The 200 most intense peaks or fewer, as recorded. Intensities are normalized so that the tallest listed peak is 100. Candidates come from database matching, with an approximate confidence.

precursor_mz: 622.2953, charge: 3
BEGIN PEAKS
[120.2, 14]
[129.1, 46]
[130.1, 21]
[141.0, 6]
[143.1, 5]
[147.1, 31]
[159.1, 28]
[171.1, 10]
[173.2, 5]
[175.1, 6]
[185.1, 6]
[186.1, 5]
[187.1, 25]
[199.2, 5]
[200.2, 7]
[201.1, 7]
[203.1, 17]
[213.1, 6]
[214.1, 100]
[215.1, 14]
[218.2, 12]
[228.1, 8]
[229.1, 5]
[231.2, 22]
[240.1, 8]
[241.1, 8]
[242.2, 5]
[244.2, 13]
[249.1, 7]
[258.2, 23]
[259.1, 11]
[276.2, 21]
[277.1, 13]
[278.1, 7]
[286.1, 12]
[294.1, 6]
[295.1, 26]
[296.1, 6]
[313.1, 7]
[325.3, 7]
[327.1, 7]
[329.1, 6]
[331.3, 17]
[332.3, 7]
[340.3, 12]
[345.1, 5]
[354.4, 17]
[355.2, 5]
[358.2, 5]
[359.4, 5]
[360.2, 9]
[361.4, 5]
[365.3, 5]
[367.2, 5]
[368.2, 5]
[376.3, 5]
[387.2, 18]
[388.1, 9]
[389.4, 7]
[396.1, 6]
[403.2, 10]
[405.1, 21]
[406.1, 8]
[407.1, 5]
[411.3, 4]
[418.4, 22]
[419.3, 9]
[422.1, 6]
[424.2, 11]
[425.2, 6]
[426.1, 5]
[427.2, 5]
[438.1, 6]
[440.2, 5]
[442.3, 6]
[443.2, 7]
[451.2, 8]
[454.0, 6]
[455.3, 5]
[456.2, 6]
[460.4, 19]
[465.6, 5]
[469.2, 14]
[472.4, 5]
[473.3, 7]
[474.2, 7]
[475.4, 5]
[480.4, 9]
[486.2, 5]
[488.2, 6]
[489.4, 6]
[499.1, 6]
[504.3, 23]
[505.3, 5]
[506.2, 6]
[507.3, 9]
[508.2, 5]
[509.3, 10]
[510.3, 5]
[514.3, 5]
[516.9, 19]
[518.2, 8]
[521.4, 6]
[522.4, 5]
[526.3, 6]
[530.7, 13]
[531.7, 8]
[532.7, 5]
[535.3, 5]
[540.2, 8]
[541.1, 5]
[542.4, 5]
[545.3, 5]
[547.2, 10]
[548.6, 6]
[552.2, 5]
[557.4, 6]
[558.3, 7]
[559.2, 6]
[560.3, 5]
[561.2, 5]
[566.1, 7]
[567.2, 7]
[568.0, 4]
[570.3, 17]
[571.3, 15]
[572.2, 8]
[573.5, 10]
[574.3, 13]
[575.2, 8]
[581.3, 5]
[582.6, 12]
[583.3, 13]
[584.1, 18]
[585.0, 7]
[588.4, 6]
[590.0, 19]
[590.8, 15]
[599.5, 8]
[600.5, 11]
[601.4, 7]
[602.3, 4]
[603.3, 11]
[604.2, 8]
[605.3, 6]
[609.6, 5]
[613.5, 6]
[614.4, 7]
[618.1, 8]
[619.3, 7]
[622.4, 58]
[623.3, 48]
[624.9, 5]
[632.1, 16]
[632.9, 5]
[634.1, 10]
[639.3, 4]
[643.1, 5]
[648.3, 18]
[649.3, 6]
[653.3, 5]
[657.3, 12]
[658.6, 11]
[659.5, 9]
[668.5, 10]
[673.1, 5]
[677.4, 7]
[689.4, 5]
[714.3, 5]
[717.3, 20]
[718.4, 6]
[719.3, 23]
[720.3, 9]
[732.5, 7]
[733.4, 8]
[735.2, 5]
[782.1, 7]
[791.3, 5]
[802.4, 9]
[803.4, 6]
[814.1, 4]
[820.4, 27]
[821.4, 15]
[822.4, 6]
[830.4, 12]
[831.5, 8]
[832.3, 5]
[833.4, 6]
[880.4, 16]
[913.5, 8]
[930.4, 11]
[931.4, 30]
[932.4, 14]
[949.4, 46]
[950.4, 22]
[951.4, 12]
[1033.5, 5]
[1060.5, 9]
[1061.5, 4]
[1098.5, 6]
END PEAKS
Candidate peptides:
- DAVKSS[Phospho]HETLNVVEEK, probability 65%
- DAVKS[Phospho]SHETLNVVEEK, probability 35%
The site of the modification is ambiguous.
What each peak is, assuming the first:
129.1: y1-18
147.1: y1
159.1: a2
187.1: b2
258.2: a3 or y2-18
276.2: y2
286.1: b3
354.4: b7-98^2
387.2: y3-18
403.2: b7^2
405.1: y3
406.1: y3+i
469.2: b9-98^2
504.3: y4
505.3: y4+i
530.7: y9^2 or b14^3
570.3: b6-98
590.0: precursor-98^3
603.3: y5
717.3: y6
718.4: y6+i
830.4: y7
931.4: y8
932.4: y8+i
1060.5: y9
1061.5: y9+i

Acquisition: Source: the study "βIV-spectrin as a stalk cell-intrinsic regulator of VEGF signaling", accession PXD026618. The specimen is from Mus musculus. Recorded for this sample: material: endothelial cells. Analysis was carried out on Orbitrap Fusion Lumos. The fragment scans are low resolution (about ±0.5 m/z).